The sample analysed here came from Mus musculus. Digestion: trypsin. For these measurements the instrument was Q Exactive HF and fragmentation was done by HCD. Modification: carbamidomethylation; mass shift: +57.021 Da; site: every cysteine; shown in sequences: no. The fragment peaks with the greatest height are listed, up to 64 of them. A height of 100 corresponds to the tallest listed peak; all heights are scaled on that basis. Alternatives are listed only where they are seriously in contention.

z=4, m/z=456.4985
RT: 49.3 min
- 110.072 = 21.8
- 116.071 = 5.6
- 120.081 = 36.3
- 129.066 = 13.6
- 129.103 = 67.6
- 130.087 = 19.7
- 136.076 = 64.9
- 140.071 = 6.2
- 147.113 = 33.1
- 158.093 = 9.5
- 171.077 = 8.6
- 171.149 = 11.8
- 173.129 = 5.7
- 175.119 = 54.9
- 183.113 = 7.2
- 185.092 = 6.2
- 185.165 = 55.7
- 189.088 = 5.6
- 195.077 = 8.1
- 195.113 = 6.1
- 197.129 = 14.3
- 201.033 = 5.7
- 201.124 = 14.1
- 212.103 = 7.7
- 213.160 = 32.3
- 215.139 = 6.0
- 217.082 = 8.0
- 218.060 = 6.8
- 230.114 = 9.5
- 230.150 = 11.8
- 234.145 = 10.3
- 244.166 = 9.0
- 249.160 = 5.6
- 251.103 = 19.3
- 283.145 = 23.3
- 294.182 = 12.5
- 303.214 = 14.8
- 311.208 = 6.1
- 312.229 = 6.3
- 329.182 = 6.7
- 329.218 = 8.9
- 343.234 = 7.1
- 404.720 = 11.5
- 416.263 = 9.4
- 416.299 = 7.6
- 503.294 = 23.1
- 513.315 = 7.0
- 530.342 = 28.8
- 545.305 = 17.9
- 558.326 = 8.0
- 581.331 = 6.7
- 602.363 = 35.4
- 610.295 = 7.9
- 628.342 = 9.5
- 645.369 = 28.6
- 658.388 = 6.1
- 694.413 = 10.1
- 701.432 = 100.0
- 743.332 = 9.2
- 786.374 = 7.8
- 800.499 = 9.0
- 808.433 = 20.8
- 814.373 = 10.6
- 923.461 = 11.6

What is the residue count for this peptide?
15 residues long.

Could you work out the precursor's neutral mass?
Subtract 1.00728 from the m/z and multiply the result by 4: 1821.965 Da.

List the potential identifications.
  TKVTQLQTDYDNLKR	very high, 99%

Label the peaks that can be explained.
{"136.076": "immonium Y", "158.093": "y1-NH3", "175.119": "y1", "230.150": "b2", "303.214": "y2", "311.208": "b3-H2O", "329.182": "VTQ internal", "329.218": "b3", "404.720": "y6 2+", "416.299": "y3", "513.315": "y4-NH3", "530.342": "y4", "558.326": "b5", "628.342": "y5-NH3", "645.369": "y5", "808.433": "y6", "923.461": "y7"}

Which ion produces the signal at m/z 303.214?
Assignment for m/z 303.214: y2, i.e. the last 2 residues (KR), charge 1+.

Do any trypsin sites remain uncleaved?
missed=2; after K2 and K14.